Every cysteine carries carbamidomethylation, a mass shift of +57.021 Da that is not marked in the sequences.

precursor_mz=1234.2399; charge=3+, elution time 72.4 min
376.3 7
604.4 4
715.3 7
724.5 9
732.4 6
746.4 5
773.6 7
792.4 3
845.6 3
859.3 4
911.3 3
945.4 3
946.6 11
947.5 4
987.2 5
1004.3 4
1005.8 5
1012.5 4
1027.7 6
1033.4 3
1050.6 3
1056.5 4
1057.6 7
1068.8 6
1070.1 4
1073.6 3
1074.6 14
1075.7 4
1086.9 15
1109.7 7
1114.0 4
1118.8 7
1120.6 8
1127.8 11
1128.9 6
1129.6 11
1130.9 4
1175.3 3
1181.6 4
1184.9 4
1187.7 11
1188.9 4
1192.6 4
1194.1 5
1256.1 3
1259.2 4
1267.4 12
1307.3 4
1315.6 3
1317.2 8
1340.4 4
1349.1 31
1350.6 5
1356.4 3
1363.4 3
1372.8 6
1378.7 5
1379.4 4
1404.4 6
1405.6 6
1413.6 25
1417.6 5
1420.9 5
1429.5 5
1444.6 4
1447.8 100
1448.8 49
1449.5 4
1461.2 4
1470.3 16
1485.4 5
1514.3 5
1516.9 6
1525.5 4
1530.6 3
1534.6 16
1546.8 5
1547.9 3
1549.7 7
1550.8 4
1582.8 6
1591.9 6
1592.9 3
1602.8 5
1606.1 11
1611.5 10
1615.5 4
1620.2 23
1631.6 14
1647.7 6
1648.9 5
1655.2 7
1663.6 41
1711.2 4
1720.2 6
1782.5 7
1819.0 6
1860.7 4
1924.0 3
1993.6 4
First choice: M[Oxidation]DLSGNEIEYM[Oxidation]EPHVFETVPYLQTLQLDSNR
Conf.: 0.99
Other possibilities: none found
Molecular formula: C161H246N40O56S2
Calculated monoisotopic mass: 3699.7073 Da
Intensity explained: 52%
Bond coverage: 17 of 30
Protein's organism: Mus musculus
Residues whose order the peaks leave open: M1-S4, G5-N6, E7-I8, P13-V15, F16-T18, P20-Y21, D28-R31
Annotated peaks: 604.4 = y5, 724.5 = y12^2, 732.4 = y6, 845.6 = y7, 946.6 = y8, 947.5 = y8 iso1, 1057.6 = y9-NH3, 1074.6 = y9, 1075.7 = y9 iso1, 1127.8 = b19^2, 1187.7 = y10, 1267.4 = y21^2, 1315.6 = b11, 1349.1 = y22^2, 1413.6 = y23^2, 1444.6 = b12, 1447.8 = y12, 1448.8 = y12 iso1, 1534.6 = y25^2, 1546.8 = y13, 1547.9 = y13 iso1, 1606.1 = b27^2, 1611.5 = y27-NH3^2, 1620.2 = y27^2, 1663.6 = y28^2 or b28^2, 1924.0 = y16

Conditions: Species in the dataset: Mus musculus and Rattus norvegicus. Sample conditions: material: brain membrane fraction; treatment: affinity purification with anti-NRX1-3; method: Orbitrap Elite, CID top10. Proteins were cut into peptides with trypsin. Fragmentation: CID. Fragments were measured at unit resolution, so match them within 0.5 m/z.